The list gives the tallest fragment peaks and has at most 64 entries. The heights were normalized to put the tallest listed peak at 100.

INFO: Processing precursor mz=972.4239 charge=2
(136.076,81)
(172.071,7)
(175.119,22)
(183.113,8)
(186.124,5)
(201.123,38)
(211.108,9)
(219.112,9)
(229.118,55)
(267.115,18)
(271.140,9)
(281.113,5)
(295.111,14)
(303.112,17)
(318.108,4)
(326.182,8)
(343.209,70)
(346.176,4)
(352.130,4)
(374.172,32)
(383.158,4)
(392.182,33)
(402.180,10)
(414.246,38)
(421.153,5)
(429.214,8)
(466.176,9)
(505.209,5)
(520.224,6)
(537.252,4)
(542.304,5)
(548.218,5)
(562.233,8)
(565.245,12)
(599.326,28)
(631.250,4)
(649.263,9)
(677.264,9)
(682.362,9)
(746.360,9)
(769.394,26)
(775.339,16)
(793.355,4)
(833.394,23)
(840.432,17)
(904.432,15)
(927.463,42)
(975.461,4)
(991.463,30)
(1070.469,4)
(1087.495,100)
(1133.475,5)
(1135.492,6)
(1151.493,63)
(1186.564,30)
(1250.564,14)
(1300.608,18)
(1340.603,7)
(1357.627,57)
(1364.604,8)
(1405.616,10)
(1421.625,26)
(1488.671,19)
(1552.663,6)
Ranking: {"EVYMGNVC(cam)SASM(ox)GQAPAR": "very strong"}
PTMs: carbamidomethylation on C8 and oxidation on M12 | Chemical formula: C78H126N24O28S3 | Monoisotopic mass: 1942.8336 Da | Intensity explained: 90% | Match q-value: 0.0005 | Protein match: acetyl-CoA C-acetyltransferase (LOC118276445, A0A2H1V442) | Protein's organism: Spodoptera frugiperda | Observed mass: 1942.833 Da | Order taken from the database: E1-V2, P16-A17
Peak identities: 136.076 immonium Y, 172.071 internal GN, 175.119 y1, 201.123 a2, 211.108 b2-H2O, 229.118 b2, 267.115 internal YM-CO, 271.140 internal GNV, 295.111 internal YM, 303.112 internal MGN, 326.182 y3-NH3, 343.209 y3, 352.130 internal YMG, 374.172 b3-H2O, 392.182 b3, 402.180 internal MGNV, 414.246 y4, 466.176 internal YMGN, 505.209 b4-H2O, 542.304 y5, 562.233 b5-H2O, 599.326 y6, 677.264 b6-NH3, 682.362 y7-CH4SO, 746.360 y7, 769.394 y8-CH4SO, 775.339 b7-H2O, 793.355 b7, 833.394 y8, 840.432 y9-CH4SO, 904.432 y9, 927.463 y10-CH4SO, 991.463 y10, 1087.495 y11-CH4SO, 1133.475 y11-H2O, 1151.493 y11, 1186.564 y12-CH4SO, 1250.564 y12, 1300.608 y13-CH4SO, 1357.627 y14-CH4SO, 1364.604 y13, 1421.625 y14, 1488.671 y15-CH4SO, 1552.663 y15

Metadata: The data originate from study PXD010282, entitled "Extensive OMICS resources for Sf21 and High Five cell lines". Species listed for the study: Spodoptera frugiperda and Trichoplusia ni. Experimental condition: strain: Sf21; material: cells; extract: tryptic peptides, high pH reversed-phase prefractionated; method: MaxQuant Andromeda peak list, HCD FTMS. Peptides were generated by digestion with trypsin. Where isotope peaks gave a fragment's charge, it was converted to its singly charged m/z.